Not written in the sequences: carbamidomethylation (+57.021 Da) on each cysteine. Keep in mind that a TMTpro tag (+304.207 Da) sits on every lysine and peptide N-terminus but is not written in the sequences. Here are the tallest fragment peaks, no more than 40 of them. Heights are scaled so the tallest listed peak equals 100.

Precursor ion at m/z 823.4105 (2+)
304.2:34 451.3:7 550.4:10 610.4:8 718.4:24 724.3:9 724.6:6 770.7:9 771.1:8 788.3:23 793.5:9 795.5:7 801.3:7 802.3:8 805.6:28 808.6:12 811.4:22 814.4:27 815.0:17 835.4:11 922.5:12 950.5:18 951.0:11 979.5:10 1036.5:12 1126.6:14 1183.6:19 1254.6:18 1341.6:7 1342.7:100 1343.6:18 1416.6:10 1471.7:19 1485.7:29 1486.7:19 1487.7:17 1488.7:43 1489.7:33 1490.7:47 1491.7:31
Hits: {"SAFNSPAFTDER": "99%"}
PTMs: only the fixed ones; Elemental formula: C66[13C]7H109N17[15N]2O24; Error: -0.2 ppm; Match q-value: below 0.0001; Source protein: Acetyltransferase (KY5_8048, A0A291QNE5); Taxon: Streptomyces formicae; Observed mass: 1644.806 Da; Residues whose order the peaks leave open: P6-A7, T9-D10
Fragment annotation: 304.2: y2 | 610.4: b3 | 724.3: b4 | 793.5: b5-H2O | 811.4: b5 | 814.4: precursor-H2O(2+) | 835.4: y7 | 922.5: y8 | 979.5: b7 | 1036.5: y9 | 1126.6: b8 | 1183.6: y10 | 1254.6: y11 | 1342.7: b10 | 1343.6: b10 M+1 | 1471.7: b11

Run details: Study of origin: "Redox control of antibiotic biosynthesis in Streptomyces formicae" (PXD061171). Sample source (organism): Streptomyces formicae. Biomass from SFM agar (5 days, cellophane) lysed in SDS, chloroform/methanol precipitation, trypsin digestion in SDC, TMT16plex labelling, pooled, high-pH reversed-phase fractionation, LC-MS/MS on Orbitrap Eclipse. The sample was digested using trypsin. Precursors were fragmented using CID; instrument: Orbitrap Eclipse. Expect fragment mass errors of up to 0.5 m/z.